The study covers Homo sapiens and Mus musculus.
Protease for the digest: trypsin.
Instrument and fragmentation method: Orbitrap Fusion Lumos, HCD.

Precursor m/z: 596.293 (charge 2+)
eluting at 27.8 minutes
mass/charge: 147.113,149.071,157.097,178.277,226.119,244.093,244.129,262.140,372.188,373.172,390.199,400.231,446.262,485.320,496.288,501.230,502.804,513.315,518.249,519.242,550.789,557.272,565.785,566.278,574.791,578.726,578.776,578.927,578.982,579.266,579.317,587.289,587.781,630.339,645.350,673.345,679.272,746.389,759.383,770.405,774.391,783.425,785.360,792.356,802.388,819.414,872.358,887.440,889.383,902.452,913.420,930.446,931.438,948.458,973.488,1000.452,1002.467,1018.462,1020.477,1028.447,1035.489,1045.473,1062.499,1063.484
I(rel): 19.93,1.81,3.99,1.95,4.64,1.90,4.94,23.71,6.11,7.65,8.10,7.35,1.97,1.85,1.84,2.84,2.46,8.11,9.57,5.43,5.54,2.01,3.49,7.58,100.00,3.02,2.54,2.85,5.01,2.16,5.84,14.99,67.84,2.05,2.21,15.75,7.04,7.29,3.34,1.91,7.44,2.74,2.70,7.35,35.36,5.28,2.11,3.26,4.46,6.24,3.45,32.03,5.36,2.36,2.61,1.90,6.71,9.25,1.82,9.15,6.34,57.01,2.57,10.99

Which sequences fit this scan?
(+43.01)-LSRLC(+57.02)EQDK [highly likely]

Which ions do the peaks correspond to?
147.113 (y1 +K) | 262.140 (y2 +D) | 390.199 (y3 +Q) | 519.242 (y4 +E) | 679.272 (y5 +C(+57.02)) | 792.356 (y6 +L) | 948.458 (y7 +R) | 1035.489 (y8 +S) | 518.249 (y8^2) | 157.097 (b1 +(+43.01)-L) | 244.129 (b2 +S) | 400.231 (b3 +R) | 513.315 (b4 +L) | 673.345 (b5 +C(+57.02)) | 802.388 (b6 +E) | 930.446 (b7 +Q) | 1045.473 (b8 +D) | 372.188 (y3-H2O) | 373.172 (y3-NH3) | 501.230 (y4-H2O) | 931.438 (y7-NH3) | 1018.462 (y8-NH3) | 226.119 (b2-H2O) | 496.288 (b4-NH3) | 785.360 (b6-NH3) | 913.420 (b7-NH3) | 1028.447 (b8-NH3) | 485.320 (a4) | 645.350 (a5) | 774.391 (a6) | 902.452 (a7) | 587.289 (p-H2O^2) | 587.781 (p-NH3^2) | 244.093 (internal QD)

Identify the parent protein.
Pleckstrin homology domain-containing family A member 5 (PLEKHA5, Q9HAU0, Homo sapiens), residues 639 to 647; number of other genes with the same peptide: 1.